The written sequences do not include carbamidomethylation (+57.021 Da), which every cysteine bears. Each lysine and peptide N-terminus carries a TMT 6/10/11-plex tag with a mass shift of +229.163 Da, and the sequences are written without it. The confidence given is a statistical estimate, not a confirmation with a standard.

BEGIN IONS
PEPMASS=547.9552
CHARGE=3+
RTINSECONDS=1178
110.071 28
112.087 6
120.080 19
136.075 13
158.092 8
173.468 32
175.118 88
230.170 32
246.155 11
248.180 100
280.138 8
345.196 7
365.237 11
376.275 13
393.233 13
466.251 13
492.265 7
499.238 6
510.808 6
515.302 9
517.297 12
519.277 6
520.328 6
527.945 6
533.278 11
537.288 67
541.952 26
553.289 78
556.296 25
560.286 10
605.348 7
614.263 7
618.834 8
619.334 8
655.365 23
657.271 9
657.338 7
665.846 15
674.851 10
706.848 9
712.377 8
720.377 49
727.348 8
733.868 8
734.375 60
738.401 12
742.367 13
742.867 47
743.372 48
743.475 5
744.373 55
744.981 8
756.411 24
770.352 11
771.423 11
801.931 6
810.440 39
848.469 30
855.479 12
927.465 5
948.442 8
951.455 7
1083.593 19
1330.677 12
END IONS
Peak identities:
- 175.118: y1
- 466.251: y4
- 537.288: y5
- 393.233: b1
- 556.296: b2
- 655.365: b3
- 756.411: b4
- 855.479: b5
- 1330.677: b10
- 734.375: b11^2
- 158.092: y1-NH3
- 657.271: y6-NH3
- 770.352: y7-NH3
- 738.401: b4-H2O
- 365.237: a1
- 541.952: precursor-H2O^3
- 110.071: immonium H
- 112.087: immonium R-NH3
- 136.075: immonium Y
- 230.170: cleaved tag
Leading candidate: YYVTVIDAPGHR + a sodium ion in place of a proton (+21.982 Da) (site open) - 90%
Protein match: Elongation factor 1-alpha (CTHT_0012210, G0S136); Location: 86-97; Species: Chaetomium thermophilum; Observed mass: 1640.844 Da

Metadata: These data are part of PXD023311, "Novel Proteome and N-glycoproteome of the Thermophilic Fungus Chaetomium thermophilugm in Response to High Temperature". Sample origin: Thermochaetoides thermophila. Sample details: strain: CGMCC 3.17990; material: mycelium; medium: CCM medium; time: 3 days growth; temperature: 30, 50 and 55 °C mixed in one TMT set; fraction: 12. Enzyme used for proteolysis: trypsin. Tandem mass spectra were obtained on Q Exactive Plus by means of HCD fragmentation.